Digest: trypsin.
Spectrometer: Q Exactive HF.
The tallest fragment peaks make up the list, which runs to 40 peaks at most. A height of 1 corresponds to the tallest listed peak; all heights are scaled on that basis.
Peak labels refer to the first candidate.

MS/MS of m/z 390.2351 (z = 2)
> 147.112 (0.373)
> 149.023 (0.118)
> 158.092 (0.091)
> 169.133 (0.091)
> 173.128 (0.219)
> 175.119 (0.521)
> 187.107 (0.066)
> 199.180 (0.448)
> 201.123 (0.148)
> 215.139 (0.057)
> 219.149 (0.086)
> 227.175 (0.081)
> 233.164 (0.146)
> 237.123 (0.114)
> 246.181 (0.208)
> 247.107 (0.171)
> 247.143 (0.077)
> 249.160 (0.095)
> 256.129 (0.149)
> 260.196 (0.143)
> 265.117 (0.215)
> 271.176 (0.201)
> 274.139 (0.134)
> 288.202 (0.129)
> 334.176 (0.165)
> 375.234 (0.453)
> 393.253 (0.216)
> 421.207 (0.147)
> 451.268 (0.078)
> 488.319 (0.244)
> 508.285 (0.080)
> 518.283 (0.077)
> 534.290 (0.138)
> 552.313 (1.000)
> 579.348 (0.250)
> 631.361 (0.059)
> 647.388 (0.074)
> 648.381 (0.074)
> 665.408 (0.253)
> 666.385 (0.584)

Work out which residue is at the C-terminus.
Lysine [K].

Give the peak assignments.
147.11 y1 | 173.13 a2 | 201.12 b2 | 246.18 y2 | 256.13 int(SSV-H2O) | 274.14 int(SSV) | 334.18 int(SVF) | 393.25 y3 | 421.21 int(SSVF) | 534.29 b5 | 579.35 y5 | 666.39 y6

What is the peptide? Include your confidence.
LSSVFVK
Probability correct: 99%

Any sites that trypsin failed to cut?
The peptide contains none.

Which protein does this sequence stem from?
Isoform 2 of Microtubule-actin cross-linking factor 1, isoforms 1/2/3/4/5 (MACF1, Q9UPN3-2), residues 3518 to 3524 (not unique: other genes encoding it, 1).

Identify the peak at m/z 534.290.
Peak at m/z 534.290, assigned b5: the first 5 residues (LSSVF), charge 1+.

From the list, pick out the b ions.
b2 and b5.